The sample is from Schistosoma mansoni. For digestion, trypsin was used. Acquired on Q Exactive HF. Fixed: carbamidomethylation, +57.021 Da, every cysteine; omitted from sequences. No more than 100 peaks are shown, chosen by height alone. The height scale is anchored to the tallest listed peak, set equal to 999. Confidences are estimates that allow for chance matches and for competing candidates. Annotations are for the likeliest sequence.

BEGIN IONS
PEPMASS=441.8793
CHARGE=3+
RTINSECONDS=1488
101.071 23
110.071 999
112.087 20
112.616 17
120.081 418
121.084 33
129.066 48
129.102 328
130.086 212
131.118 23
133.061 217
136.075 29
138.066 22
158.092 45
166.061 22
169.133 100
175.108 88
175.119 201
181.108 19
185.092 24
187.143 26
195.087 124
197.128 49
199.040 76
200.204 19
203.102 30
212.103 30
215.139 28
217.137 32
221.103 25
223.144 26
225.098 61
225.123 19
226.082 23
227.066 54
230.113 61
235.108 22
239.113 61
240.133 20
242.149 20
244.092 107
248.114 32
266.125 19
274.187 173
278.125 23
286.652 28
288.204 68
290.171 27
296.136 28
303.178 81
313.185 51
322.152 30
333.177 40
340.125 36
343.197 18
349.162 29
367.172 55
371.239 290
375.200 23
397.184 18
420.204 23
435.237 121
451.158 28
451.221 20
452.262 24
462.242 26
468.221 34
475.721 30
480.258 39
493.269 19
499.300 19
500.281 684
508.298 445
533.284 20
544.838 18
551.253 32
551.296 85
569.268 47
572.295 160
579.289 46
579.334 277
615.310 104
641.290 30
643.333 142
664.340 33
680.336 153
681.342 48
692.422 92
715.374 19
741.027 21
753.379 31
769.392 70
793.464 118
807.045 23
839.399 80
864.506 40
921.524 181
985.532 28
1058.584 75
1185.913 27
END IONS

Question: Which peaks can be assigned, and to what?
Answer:
m/z 175.12: y1 +R
m/z 274.19: y2 +V
m/z 500.28: y4 +PE
m/z 615.31: y5 +D
m/z 839.40: y7 +SH
m/z 420.20: y7++
m/z 244.09: b2 +DQ
m/z 158.09: y1-NH3
m/z 475.72: y8-NH3++
m/z 226.08: b2-H2O
m/z 227.07: b2-NH3
m/z 340.13: SHD internal
m/z 101.07: Imm-Q
m/z 110.07: Imm-H
m/z 112.09: Imm-R-NH3

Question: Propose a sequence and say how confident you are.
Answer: DQLQSHDPEVR, probability 0.99
Probably co-isolated: TTHGATLAHM[+15.9949]IR (3+, m/z 442.23): b2 203.10, y2 288.20, b4 397.18, y3 435.24, b5 468.22, b6 569.27, y4 572.30, y5 643.33